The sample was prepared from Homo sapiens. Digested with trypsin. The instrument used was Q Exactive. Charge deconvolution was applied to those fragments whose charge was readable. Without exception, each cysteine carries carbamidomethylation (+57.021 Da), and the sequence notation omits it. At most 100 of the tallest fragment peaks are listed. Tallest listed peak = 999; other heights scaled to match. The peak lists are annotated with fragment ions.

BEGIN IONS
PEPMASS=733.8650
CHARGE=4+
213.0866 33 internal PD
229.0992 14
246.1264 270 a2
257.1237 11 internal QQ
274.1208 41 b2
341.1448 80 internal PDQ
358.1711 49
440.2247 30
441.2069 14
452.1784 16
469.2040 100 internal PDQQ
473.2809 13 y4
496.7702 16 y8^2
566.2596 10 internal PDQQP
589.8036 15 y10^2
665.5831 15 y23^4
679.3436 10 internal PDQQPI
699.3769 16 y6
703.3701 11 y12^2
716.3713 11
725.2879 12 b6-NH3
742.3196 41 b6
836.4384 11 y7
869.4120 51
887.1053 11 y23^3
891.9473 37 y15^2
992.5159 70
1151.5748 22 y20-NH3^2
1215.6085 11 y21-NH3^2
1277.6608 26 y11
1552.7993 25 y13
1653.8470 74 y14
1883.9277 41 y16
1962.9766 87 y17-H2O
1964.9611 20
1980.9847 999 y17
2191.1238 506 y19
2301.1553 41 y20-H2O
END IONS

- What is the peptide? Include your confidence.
  CLPDQQPIPTETFQVADRHPEVAQR - 0.99